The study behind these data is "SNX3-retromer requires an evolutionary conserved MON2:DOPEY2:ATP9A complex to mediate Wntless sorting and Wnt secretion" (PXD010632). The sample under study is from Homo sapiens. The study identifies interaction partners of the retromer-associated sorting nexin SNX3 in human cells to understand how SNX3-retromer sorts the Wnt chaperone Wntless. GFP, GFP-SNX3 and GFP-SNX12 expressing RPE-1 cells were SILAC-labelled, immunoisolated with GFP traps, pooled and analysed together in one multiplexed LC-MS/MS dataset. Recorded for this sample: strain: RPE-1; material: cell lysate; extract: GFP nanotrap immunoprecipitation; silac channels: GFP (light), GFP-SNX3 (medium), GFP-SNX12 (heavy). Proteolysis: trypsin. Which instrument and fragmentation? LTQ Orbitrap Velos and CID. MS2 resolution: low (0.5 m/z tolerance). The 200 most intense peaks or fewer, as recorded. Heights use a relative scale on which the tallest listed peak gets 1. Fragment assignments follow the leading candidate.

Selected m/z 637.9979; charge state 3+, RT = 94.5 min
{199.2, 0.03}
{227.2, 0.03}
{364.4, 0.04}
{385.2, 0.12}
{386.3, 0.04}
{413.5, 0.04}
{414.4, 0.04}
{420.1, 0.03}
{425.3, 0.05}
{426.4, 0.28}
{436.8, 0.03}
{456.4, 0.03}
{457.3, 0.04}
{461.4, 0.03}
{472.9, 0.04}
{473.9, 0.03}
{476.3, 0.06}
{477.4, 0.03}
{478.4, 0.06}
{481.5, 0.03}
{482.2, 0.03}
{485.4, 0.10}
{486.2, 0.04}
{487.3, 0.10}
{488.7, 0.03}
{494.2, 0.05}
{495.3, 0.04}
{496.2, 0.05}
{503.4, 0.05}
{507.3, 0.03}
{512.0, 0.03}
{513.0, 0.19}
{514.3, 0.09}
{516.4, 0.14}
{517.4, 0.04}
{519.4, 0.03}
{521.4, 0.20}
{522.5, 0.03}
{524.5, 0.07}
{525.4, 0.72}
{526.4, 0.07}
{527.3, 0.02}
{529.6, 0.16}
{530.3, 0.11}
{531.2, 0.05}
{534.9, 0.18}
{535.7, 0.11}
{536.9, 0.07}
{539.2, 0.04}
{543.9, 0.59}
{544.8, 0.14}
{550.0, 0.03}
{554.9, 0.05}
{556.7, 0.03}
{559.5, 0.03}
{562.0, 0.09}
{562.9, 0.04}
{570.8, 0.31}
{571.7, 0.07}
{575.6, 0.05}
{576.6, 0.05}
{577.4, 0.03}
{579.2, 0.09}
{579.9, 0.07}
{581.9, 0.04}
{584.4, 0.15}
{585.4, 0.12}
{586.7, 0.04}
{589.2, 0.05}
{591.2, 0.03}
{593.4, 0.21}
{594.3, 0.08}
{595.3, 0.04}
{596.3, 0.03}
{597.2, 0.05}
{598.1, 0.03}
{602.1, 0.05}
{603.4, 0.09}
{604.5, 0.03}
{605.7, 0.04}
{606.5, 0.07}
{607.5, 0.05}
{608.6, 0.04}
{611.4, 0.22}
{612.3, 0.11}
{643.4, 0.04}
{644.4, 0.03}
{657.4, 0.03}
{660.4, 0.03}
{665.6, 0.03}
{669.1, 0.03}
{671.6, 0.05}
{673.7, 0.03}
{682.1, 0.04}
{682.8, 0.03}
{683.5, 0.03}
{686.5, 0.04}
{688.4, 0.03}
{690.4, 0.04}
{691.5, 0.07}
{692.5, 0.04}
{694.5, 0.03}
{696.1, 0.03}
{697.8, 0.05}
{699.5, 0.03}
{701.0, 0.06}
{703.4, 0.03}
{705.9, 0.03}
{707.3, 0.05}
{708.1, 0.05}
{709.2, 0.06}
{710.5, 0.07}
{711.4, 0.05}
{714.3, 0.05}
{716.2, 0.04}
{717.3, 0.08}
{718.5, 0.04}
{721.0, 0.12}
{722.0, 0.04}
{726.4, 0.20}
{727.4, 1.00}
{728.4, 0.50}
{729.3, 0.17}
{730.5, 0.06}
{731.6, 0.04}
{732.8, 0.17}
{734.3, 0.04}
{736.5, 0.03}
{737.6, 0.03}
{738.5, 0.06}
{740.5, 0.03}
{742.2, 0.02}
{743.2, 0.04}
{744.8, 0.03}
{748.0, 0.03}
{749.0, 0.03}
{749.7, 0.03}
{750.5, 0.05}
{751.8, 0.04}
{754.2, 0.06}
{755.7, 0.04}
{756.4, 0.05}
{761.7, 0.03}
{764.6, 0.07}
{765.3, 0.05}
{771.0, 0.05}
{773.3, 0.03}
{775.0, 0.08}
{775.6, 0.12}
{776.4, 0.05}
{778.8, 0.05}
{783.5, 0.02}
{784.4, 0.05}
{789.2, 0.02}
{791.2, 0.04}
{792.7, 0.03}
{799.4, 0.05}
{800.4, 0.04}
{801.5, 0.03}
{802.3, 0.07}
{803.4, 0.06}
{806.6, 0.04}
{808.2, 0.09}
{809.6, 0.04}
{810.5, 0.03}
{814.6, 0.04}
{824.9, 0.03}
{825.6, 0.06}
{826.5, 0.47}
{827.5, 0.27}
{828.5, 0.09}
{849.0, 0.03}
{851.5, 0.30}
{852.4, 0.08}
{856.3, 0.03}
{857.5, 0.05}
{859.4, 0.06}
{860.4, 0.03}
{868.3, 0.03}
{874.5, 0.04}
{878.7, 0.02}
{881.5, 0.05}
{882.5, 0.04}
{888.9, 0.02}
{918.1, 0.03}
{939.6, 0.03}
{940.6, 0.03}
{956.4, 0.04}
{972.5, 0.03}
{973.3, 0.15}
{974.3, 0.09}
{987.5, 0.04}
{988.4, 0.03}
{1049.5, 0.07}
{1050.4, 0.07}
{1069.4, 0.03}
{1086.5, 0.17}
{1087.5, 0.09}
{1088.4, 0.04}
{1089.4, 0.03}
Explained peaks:
385.2  y3 +SFK(+4)
727.4  y6 +TIQ
826.5  y7 +V
939.6  y8 +L
802.3  b7
973.3  b9 +GN
487.3  b9²⁺
1086.5  b10 +L
543.9  b10²⁺
593.4  b11²⁺ +V
808.2  b15²⁺
534.9  b10-H2O²⁺
584.4  b11-H2O²⁺
386.3  y3 M+1
728.4  y6 M+1
827.5  y7 M+1
974.3  b9 M+1
1087.5  b10 M+1
Peptide: VDHTGEYGNLVTIQSFK(+4) (99%)
Theoretical neutral mass: 1910.9676 Da
Error: +2.2 ppm
Bond coverage: 6 of 16
From protein: Serine-protein kinase ATM (ATM, Q13315)
Protein positions: 2671-2687
Protein's organism: Homo sapiens
Stretches of unproven order: V1-Y7, G8-N9, T12-Q14, F16-K17